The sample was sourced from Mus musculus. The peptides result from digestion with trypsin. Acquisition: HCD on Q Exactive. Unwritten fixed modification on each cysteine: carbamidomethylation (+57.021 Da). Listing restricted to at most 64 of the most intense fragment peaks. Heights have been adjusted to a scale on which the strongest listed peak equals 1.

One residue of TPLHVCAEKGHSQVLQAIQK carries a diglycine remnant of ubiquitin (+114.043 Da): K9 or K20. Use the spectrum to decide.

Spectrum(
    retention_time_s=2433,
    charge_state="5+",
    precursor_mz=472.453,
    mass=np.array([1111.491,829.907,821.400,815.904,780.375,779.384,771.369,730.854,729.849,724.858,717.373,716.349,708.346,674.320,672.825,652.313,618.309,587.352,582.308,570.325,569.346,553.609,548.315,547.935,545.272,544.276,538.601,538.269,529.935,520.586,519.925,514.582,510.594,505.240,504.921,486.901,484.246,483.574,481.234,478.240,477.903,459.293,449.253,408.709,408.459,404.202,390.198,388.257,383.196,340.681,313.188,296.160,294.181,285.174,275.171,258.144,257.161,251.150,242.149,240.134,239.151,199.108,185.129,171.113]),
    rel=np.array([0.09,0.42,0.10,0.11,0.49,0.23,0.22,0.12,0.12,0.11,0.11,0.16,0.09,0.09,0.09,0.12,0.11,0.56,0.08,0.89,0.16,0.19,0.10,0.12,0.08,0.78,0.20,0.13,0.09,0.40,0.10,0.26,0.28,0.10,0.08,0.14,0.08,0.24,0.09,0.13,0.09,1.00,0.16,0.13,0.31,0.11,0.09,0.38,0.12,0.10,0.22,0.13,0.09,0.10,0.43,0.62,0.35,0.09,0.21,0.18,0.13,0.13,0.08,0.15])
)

y4 at 459.293, y5 at 587.352 and b13++ at 780.375 can be explained by K9 but not by K20. The peptide is TPLHVCAEK(+114.04)GHSQVLQAIQK, with the modification on K9.

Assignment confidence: 99%
Peak annotations: a2 171.11, internal AI 185.13, b2 199.11, internal LQ 242.15, internal LH 251.15, y2-H2O 257.16, y2-NH3 258.14, y2 275.17, y5++ 294.18, internal LQA 313.19, y3 388.26, b7++ 390.20, b4 449.25, y4 459.29, b12+++ 477.90, b12+++ 13C 478.24, b13+++ 520.59, b5 548.32, b14+++ 553.61, y5-NH3 570.33, y5 587.35, b11++ 672.83, b6 708.35, b12++ 716.35, b13-H2O++ 771.37, b7 779.38, b13++ 780.38, b14-NH3++ 821.40, b14++ 829.91